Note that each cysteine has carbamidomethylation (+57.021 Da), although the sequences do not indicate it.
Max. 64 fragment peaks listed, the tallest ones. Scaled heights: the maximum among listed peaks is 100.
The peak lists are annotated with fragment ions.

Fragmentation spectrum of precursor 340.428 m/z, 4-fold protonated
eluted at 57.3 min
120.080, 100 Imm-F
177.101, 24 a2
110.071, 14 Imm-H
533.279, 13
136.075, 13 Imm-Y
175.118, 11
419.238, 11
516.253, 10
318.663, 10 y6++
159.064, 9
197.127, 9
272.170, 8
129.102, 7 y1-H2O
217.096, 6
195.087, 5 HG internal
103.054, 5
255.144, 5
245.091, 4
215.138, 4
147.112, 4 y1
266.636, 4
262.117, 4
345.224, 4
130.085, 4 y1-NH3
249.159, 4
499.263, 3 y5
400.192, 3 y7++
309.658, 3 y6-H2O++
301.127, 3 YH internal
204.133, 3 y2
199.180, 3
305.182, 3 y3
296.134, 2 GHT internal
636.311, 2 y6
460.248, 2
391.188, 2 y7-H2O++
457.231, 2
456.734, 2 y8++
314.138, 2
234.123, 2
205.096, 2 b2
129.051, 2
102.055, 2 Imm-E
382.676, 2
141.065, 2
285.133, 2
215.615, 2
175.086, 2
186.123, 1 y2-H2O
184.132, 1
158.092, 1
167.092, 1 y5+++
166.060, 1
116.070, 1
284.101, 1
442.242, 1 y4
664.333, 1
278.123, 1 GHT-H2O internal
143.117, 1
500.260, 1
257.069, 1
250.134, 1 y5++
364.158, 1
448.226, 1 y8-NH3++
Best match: GFELLYHGHTGK (0.99)
Modified residues: none; Molecular formula: C63H91N17O17; Theoretical neutral mass: 1357.6779 Da; Backbone bonds with an ion: 9 of 11; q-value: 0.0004; Protein: DNA-directed RNA polymerase subunit beta (I6ZVJ0); Position in protein: 758-769; Observed mass: 1357.683 Da; Residues whose order the peaks leave open: G1-F2, E3-L4

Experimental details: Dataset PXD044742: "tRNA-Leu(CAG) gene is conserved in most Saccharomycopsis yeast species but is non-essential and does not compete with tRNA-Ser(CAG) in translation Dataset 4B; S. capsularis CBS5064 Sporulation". Organism(s): Saccharomycopsis capsularis. Recorded for this sample: strain: CBS 5064; material: cells; treatment: sporulation conditions; medium: YM agar; time: 24 days at 25 °C. Protein digestion was performed with trypsin. Mass spectrometer Q Exactive, fragmentation HCD.